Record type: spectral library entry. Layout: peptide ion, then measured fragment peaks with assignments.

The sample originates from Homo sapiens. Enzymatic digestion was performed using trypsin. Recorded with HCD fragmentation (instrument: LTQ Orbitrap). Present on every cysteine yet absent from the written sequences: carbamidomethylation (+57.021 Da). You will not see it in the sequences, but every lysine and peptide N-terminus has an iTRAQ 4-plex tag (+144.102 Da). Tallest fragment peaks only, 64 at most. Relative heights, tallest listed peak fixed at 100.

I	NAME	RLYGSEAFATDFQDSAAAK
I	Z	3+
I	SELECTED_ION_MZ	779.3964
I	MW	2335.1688
# mass	abundance	Ion
101.088	14
103.054	34
110.071	23
120.081	63	imm F
129.065	11
130.049	6
130.064	13
132.081	15
136.076	30	imm Y
138.054	11
141.102	13
145.108	32	whole tag
148.075	7
155.081	12
158.092	8
163.119	10
167.081	12
167.093	16
169.097	10
169.133	8
171.076	10
175.119	20
180.076	8
181.060	10
181.096	6
183.112	7
183.149	6
185.092	7
193.097	7
195.076	10
199.107	7
212.102	7
227.102	9
240.097	7
241.081	7
272.171	6
291.215	100	y1
348.235	9
362.251	34	y2
370.258	7
388.267	53
390.283	6
402.248	28
404.300	13
405.258	8
420.258	17
425.729	8	b6 2+
427.821	6
428.228	6
433.288	32	y3
443.274	10
449.285	12
461.249	18	b7 2+
504.325	17	y4
567.326	6
591.357	20	y5
641.341	7
647.361	10
678.339	11	b11 2+
678.838	15	b11 2+ iso1
684.857	7
706.383	18	y6
727.885	7
834.445	6	y7
P(correct): 0.99

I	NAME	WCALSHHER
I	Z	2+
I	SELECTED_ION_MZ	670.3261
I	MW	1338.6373
# mass	abundance	Ion
101.087	36
103.054	28
105.070	48
110.071	100	imm H
119.049	12
120.081	14
121.064	19
122.071	15
129.102	29
142.085	12
145.109	50	whole tag
158.092	18	y1-NH3
163.119	83
167.092	41
175.118	28	y1
195.361	12
235.120	14
248.113	13
249.098	14
267.108	12
280.177	22
291.214	59
304.161	17	y2
331.188	17	b1
348.236	12
348.743	13
386.155	13
388.266	26
428.764	14
428.806	12
428.843	13
428.874	13
441.220	35	y3
483.243	13
488.282	24
489.798	13
491.216	14	b2
536.279	14
562.259	12	b3
563.254	14
578.275	14	y4
582.725	14
590.354	20
619.810	16
620.310	21
622.297	12
655.328	15
655.829	33
661.815	18	p-NH3 2+
662.318	18	p-NH3 2+ iso1
662.389	12
665.311	30	y5
672.015	12
676.343	17
744.360	16	b5-H2O
770.079	12
850.432	16
1011.462	13
1043.798	12
1173.603	12
1196.685	12
1251.629	12
1368.858	13
1696.452	13
P(correct): 0.99

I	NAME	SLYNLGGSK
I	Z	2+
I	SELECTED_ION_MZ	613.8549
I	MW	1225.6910
# mass	abundance	Ion
101.088	8
103.054	3
120.080	6
127.086	4
136.075	8	imm Y
141.102	4
145.108	18	whole tag
158.092	3
167.092	3
171.076	3
175.118	5
204.146	5	a1
228.183	3
232.142	12	b1
246.192	3
273.167	4
291.215	44	y1
317.230	2	a2
345.227	13	b2
348.235	5
360.236	3	y2-H2O
362.253	3
378.247	19	y2
388.267	4
392.263	4
402.246	5
417.258	2	y3-H2O
419.272	7
430.240	3
435.268	28	y3
436.231	3
453.245	3
455.274	4
456.267	3
459.271	3
463.299	3
473.284	3
474.281	4	y4-H2O
475.227	6
480.293	22	a3
492.290	100	y4
508.289	15	b3
516.327	7
527.292	6
587.325	8
594.337	4	a4
604.848	5	p-H2O 2+
605.330	6
605.383	23
605.845	8
606.376	6
622.332	30	b4
634.331	6
657.331	5
687.301	4
693.331	3
700.408	4
702.392	6	y6-NH3
707.420	4	a5
719.417	32	y6
735.417	13	b5
882.479	8	y7
995.554	3
1082.597	10
P(correct): 0.99

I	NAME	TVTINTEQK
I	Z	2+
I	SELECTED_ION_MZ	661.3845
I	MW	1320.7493
# mass	abundance	Ion
101.088	8
129.065	4
145.106	11
145.112	39
171.076	5
175.118	5
202.133	6
218.166	35	a1
228.149	5
228.185	5
246.160	23	b1
246.196	6
259.156	10
291.217	70	y1
317.233	7	a2
343.700	4
345.228	12	b2
348.238	6
360.203	5
384.237	7
388.198	11
388.764	10
392.227	5
392.263	16
401.266	35	y2-H2O
402.249	83	y2-NH3
404.298	11
418.280	6	a3
419.276	23	y2
428.265	100	b3-H2O
446.275	17	b3
459.234	12
507.233	4
516.256	18
516.325	7
525.786	7
530.308	18	y3-H2O
531.365	4	a4
541.349	11	b4-H2O
546.262	14
548.318	14	y3
559.359	5	b4
563.409	5
594.264	10
601.345	4
629.337	12
631.355	4	y4-H2O
639.372	4
639.873	4
649.367	29	y4
651.376	8
652.383	15	p-H2O 2+
652.879	17	p-NH3 2+
673.402	14	b5
686.392	5
693.333	14
728.406	4
745.397	4	y5-H2O
746.382	9	y5-NH3
763.409	41	y5
863.441	6
876.491	11	y6
934.476	4
977.538	9	y7
P(correct): 0.99

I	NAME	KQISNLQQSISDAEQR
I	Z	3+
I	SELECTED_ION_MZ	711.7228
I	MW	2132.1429
# mass	abundance	Ion
110.071	6
129.065	6
136.075	4
145.108	11	whole tag
158.092	4	y1-NH3
175.118	8	y1
195.159	4
199.070	4
222.086	4
240.097	4
246.156	4
246.193	6
273.188	9	b2 2+
286.150	7	y2-NH3
291.214	26
303.177	19	y2
315.731	20
329.729	17	b3 2+
364.240	7	b4-H2O 2+
364.740	8
373.245	8	b4 2+
388.267	11
415.760	4
416.225	4
416.267	6
421.261	16	b5-H2O 2+
421.758	23	b5-NH3 2+
423.252	4
429.765	6
430.266	100	b5 2+
438.282	11
464.298	7
472.810	21
486.808	27	b6 2+
495.321	12
503.256	38	y4
521.304	4
525.290	11
542.327	5	b7-NH3 2+
545.367	10	b2
550.838	11	b7 2+
551.340	12	b7 2+ iso1
614.868	10	b8 2+
616.816	4
618.288	11	y5
618.357	9
620.301	11
630.455	4	a3
640.362	4
649.377	5	b9-H2O 2+
649.876	7	b9-NH3 2+
658.384	4	b9 2+
658.451	10	b3
697.404	4
700.705	4
705.315	31	y6
706.053	5	p-NH3 3+
706.715	7
727.470	5	b4-H2O
803.422	6
818.399	7	y7
859.527	11	b5
906.435	6
972.606	4	b6
P(correct): 0.99